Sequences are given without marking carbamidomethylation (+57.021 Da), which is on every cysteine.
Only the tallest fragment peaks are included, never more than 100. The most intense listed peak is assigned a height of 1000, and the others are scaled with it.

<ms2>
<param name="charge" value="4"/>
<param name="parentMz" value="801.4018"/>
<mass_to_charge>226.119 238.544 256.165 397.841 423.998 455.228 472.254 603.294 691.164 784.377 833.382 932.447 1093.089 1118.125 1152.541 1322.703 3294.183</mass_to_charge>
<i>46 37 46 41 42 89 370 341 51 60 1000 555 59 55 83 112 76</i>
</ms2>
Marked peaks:
y4: 472.254
y5 +M: 603.294
y7 +TE: 833.382
y8 +V: 932.447
y10 +GY: 1152.541
b3 +LAA: 256.165
y4-NH3: 455.228
Leading candidate: LAASEAATAISHQAIQILGGM[+15.9949]GYVTEMPAER (0.60) / anything else (0.40)

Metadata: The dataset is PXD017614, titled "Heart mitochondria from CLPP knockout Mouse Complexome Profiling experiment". The biological material was derived from Mus musculus. Digitonin-solubilized mitochondria, BN-PAGE, 60 gel slices per lane, in-gel trypsin digestion, nanoLC-MS/MS on Q Exactive, positive mode, data-dependent top 20. Experimental condition: material: heart mitochondria; extract: digitonin, BN-PAGE gel slices. Protease for the digest: trypsin. Instrument of acquisition: Q Exactive. Peaks come from MaxQuant's processed lists, in which most multiply charged fragments are given as 1+.